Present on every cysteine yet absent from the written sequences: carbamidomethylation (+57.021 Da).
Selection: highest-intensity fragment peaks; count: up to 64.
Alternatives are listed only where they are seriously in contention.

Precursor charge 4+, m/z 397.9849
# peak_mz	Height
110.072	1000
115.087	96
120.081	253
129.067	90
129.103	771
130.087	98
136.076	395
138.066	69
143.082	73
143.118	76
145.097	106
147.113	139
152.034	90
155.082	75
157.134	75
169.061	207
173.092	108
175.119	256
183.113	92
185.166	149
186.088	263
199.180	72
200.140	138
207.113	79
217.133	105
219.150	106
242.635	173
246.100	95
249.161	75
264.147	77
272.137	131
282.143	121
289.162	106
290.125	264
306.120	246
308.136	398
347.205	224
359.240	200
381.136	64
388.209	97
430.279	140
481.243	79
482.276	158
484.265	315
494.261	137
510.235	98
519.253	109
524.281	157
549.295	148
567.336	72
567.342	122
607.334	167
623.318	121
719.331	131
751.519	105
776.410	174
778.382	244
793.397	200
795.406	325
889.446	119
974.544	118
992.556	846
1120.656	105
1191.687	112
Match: GQVLAKPGS[Formyl]IKPHTK (30%) / GQVLAKPGSIK[Formyl]PHTK (5%) / something unlisted (65%)
Positional isomers that this scan does not fully resolve.
Measured neutral mass: 1587.910 Da
Assigned peaks, taking the likeliest candidate:
mz,ion
110.072,immonium H
129.103,y1-H2O+
130.087,y1-NH3+
147.113,y1+
169.061,b2-NH3+
186.088,b2+
482.276,y4+
974.544,y9-H2O+
992.556,y9+
1120.656,y10+
1191.687,y11+

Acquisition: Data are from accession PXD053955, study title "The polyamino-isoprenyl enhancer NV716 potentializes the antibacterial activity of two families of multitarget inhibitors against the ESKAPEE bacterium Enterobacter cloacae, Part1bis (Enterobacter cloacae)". Species: Enterobacter cloacae. The sample: strain: ATCC 23355; material: cell lysate; extract: streptavidin enrichment of click-labelled proteins. Digestion protease: trypsin. Acquisition instrument: Q Exactive Plus. These are deconvoluted peaks, so an ion of higher charge, the precursor included, can appear at its 1+ m/z.